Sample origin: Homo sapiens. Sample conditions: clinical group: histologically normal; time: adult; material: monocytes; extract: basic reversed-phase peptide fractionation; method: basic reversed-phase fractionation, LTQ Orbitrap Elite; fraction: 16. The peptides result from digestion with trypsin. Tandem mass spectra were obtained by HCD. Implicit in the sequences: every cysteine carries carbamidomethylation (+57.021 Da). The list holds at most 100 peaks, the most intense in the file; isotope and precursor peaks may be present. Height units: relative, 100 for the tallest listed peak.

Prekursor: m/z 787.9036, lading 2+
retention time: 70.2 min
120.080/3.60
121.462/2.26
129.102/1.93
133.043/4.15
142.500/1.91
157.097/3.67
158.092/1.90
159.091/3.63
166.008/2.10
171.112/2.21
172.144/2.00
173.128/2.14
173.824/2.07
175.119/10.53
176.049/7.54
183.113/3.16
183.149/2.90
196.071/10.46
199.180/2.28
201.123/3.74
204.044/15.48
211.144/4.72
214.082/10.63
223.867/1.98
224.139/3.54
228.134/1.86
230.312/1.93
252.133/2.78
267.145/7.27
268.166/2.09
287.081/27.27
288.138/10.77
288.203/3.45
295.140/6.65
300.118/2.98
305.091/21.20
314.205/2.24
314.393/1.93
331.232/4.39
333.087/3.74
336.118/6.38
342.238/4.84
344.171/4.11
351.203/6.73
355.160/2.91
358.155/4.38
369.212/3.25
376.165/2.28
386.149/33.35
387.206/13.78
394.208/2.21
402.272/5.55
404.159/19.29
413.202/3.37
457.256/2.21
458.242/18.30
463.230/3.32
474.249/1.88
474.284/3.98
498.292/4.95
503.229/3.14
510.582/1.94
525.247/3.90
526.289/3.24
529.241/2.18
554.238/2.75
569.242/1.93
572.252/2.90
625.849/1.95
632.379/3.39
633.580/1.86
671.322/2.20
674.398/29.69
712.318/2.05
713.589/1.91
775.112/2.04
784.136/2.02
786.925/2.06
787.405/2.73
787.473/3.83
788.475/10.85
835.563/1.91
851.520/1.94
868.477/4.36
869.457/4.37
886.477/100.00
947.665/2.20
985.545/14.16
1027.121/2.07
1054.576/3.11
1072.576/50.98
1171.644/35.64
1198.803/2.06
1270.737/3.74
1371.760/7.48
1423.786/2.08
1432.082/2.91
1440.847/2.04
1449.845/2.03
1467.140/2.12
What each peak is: 175.119 is y1 +R; 474.284 is y3 +LW; 674.398 is y5 +SL; 886.477 is y7 +PD; 985.545 is y8 +V; 1072.576 is y9 +S; 1171.644 is y10 +V; 1371.760 is y12 +TV; 204.044 is b1 +(carb)-C; 305.091 is b2 +T; 404.159 is b3 +V; 503.229 is b4 +V; 158.092 is y1-NH3; 344.171 is y2-NH3; 457.256 is y3-NH3; 869.457 is y7-NH3; 1054.576 is y9-H2O; 287.081 is b2-H2O; 386.149 is b3-H2O; 572.252 is b5-H2O; 671.322 is b6-H2O; 176.049 is a1; 376.165 is a3; 173.128 is int(TV-CO); 183.113 is int(TV-H2O); 201.123 is int(TV); 300.118 is int(PDS); 314.205 is int(SLL); 413.202 is int(PDSL); 526.289 is int(PDSLL); 133.043 is imm(C(cam)); 159.091 is imm(W)
Best candidate: (carb)-CTVVSVPDSLLWR
How sure: secure
Molecular formula: C69H111N19O21S; Calculated monoisotopic mass: 1573.7923 Da; Mass error: +0.2 ppm; Explained intensity: 62%; Backbone bonds with an ion: 9 of 12; From protein: BTB/POZ domain-containing protein KCTD12 (KCTD12, Q96CX2); Residues: 50-62; Measured neutral mass: 1573.793 Da; Order taken from the database: P7-D8, S9-L10, L11-W12